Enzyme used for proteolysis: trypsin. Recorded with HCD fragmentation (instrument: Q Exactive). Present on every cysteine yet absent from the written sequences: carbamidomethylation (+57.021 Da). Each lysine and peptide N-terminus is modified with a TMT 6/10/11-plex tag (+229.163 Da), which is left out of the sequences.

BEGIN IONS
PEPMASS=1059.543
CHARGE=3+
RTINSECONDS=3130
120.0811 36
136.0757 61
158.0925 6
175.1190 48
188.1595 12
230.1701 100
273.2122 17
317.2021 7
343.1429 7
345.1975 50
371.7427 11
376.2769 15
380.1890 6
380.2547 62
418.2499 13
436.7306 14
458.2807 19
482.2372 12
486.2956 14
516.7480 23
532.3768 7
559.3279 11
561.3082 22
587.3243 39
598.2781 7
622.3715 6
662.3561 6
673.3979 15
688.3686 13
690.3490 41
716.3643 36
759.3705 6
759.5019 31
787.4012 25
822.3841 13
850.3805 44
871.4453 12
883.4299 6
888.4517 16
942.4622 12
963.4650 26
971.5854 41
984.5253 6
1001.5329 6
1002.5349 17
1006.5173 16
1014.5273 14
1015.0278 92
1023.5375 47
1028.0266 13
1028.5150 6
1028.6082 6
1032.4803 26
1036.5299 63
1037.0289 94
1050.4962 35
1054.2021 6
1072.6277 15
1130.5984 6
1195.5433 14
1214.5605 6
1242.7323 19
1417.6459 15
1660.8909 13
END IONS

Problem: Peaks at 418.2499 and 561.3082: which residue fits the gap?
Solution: The gap comes to 143.0583. The residue that fits is glutamate (E) with methylation, residue mass 143.0582.

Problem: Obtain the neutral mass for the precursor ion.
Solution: Take the m/z, subtract 1.00728, multiply what remains by 3, and you get 3175.607 Da.

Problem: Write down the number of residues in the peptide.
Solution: Residue count: 24.

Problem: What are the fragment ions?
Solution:
| m/z | ion |
|---|---|
| 175.1190 | y1 +R |
| 532.3768 | y2 +K |
| 759.5019 | y4 +QV |
| 380.2547 | y4++ |
| 971.5854 | y6 +PD |
| 486.2956 | y6++ |
| 1072.6277 | y7 +T |
| 1242.7323 | y9 +GL |
| 1660.8909 | y13 |
| 317.2021 | b1 +S |
| 418.2499 | b2 +T |
| 561.3082 | b3 +E[+14.0157] |
| 690.3490 | b4 +E |
| 850.3805 | b5 +C |
| 963.4650 | b6 +L |
| 1050.4962 | b7 +S |
| 1417.6459 | b10 +YFG |
| 158.0925 | y1-NH3 |
| 371.7427 | y4-NH3++ |
| 1032.4803 | b7-H2O |
| 1195.5433 | b8-H2O |
| 662.3561 | a4 |
| 822.3841 | a5 |
| 120.0811 | F immonium |
| 136.0757 | Y immonium |
| 230.1701 | whole tag |

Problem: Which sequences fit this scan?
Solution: STE[+14.0157]ECLSYFGVSETTGLTPDQVKR - 0.90